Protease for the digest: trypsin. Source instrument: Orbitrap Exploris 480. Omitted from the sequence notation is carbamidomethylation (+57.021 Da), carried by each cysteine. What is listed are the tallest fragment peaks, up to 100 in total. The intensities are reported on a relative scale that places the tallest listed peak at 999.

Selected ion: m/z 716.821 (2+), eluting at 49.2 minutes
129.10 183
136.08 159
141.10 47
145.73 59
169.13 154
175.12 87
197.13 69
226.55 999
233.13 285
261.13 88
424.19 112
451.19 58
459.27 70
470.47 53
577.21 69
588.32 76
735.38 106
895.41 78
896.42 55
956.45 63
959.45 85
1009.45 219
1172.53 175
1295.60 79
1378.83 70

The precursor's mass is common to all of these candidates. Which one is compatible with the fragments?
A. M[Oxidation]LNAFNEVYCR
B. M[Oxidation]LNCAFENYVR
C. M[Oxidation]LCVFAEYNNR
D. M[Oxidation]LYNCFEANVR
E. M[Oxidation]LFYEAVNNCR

The peptide is M[Oxidation]LYNCFEANVR (D). Count the b and y ions that match: 3 for A, 3 for B, 3 for C, 9 for D and 3 for E.

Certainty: near certain
Fragment annotation: 175.12 y(1), 459.27 y(4), 588.32 y(5), 735.38 y(6), 895.41 y(7), 1009.45 y(8), 1172.53 y(9), 261.13 b(2), 424.19 b(3), 197.13 b(2)-CH4SO, 233.13 a(2), 136.08 Imm-Y